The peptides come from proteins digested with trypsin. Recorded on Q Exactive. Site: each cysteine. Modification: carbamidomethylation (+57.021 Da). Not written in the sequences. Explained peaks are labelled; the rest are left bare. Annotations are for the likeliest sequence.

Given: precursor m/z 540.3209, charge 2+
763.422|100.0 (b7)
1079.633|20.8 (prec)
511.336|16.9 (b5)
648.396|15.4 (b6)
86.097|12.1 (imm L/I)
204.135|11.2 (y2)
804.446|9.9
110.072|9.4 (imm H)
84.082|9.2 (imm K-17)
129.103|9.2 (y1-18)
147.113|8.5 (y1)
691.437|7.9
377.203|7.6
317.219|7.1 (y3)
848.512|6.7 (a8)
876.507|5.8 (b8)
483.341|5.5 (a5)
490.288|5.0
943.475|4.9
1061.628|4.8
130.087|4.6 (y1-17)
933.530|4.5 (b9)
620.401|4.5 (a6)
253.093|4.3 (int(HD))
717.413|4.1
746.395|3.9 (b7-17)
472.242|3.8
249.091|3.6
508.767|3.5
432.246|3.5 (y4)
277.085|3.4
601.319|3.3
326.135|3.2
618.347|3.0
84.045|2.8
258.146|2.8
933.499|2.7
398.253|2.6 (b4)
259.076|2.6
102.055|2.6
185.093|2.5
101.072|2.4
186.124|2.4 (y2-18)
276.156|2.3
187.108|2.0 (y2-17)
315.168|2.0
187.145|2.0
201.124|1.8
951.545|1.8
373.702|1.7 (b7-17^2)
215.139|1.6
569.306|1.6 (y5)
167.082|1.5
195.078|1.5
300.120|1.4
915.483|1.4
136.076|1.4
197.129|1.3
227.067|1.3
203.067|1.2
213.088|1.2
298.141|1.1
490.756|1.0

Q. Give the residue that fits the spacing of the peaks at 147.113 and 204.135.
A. The residue mass of glycine (G) is 57.021, which matches the gap of 57.022.

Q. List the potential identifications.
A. RGALLHDIGK [0.99]
Probable co-eluting peptide: M(ox)ESVQITEK, 2+, precursor 540.77. Ions: y2 at 276.16 | b2 at 277.09 | y3 at 377.20 | y4 at 490.29 | y5 at 618.35 | y6 at 717.41 | y7 at 804.45